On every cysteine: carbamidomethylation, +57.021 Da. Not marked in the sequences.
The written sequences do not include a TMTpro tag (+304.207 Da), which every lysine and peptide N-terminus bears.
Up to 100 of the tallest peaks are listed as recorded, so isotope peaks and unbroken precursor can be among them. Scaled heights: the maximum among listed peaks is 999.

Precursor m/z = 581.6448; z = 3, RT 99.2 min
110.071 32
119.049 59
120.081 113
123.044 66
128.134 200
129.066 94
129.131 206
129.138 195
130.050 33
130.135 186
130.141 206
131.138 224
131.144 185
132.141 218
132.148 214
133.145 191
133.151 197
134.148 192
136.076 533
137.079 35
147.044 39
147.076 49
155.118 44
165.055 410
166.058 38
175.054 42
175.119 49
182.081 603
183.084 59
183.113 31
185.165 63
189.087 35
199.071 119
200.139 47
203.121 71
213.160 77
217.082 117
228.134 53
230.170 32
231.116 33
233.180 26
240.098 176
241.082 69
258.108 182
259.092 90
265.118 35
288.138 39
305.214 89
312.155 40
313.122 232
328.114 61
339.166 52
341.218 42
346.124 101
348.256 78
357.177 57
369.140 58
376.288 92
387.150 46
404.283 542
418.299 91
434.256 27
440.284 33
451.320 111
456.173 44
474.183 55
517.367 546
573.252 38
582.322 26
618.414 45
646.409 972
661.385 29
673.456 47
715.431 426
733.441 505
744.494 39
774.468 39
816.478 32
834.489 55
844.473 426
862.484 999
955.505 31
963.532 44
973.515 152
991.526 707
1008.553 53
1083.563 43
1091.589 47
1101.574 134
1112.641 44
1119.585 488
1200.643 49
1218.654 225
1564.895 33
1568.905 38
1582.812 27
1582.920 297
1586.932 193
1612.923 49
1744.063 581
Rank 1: VLESEEQVLVMY
How sure: 99%
Chemical formula: C72[13C]7H128N14[15N]2O25S; Calculated mass: 1741.9133 Da; Matched intensity: 79%; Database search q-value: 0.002; Precursor neutral mass: 1741.913 Da; Specificity: one end was not made by the enzyme; Residues the ladder does not order: L9-V10
Assigned peaks:
ion	m/z
reporter	128.134
reporter	129.131
reporter	129.138
reporter	130.135
reporter	130.141
reporter	131.138
reporter	131.144
reporter	132.141
reporter	132.148
reporter	133.145
reporter	133.151
reporter	134.148
imm(Y)	136.076
imm(Y) 13C	137.079
y1	182.081
y1 13C	183.084
int(VL-CO)	185.165
int(ES-CO)	189.087
int(ES-H2O)	199.071
int(QV-CO)	200.139
int(VM-CO)	203.121
int(VL)	213.160
int(ES)	217.082
int(QV)	228.134
int(VM)	231.116
int(EQ-H2O)	240.098
int(EE-H2O)	241.082
int(EQ)	258.108
int(EE)	259.092
intact tag	305.214
y2	313.122
int(ESE-H2O)	328.114
int(EQV-H2O)	339.166
int(QVL)	341.218
int(ESE)	346.124
int(EQV)	357.177
int(EEQ-H2O)	369.140
a1	376.288
int(EEQ)	387.150
b1	404.283
int(QVLV)	440.284
int(SEEQ)	474.183
b2	517.367
a3	618.414
b3	646.409
b4-H2O	715.431
b4	733.441
a5	834.489
b5-H2O	844.473
b5	862.484
a6	963.532
b6-H2O	973.515
b6	991.526
a7	1091.589
b7-H2O	1101.574
b7	1119.585
b8-H2O	1200.643
b8	1218.654

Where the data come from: The sample was obtained from Rattus norvegicus. Recorded for this sample: material: hippocampus; time: aged (70 weeks old at start); tmt mix: ethanol gavage and water gavage rats; fraction: 16. Peptides were generated by digestion with trypsin. Acquired on Q Exactive HF.